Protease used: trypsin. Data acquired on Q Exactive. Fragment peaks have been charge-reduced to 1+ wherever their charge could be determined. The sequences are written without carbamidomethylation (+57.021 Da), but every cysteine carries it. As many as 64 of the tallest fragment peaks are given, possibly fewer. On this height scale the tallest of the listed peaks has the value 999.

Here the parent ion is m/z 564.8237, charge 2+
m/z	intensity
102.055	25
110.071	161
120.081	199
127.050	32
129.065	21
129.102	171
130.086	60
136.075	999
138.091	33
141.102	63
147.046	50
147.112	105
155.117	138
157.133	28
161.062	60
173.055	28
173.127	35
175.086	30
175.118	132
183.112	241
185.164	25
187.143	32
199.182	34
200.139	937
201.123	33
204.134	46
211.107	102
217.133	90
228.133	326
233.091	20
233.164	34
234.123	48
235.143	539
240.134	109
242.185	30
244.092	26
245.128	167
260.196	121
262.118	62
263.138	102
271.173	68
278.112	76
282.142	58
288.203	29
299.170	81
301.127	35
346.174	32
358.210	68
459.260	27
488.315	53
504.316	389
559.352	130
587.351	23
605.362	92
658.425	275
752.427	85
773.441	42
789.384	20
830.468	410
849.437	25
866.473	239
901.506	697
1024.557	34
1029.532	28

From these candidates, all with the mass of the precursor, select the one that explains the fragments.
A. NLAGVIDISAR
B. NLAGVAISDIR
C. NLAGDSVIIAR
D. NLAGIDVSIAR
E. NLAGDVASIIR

Selected: E, NLAGDVASIIR.

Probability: 99%
Fragment matches: 175.118 -> y1; 200.139 -> a2; 211.107 -> b2-17; 228.133 -> b2; 244.092 -> int AGD; 271.173 -> a3; 282.142 -> b3-17; 288.203 -> y2; 299.170 -> b3; 488.315 -> y4; 559.352 -> y5; 658.425 -> y6; 773.441 -> y7; 830.468 -> y8; 901.506 -> y9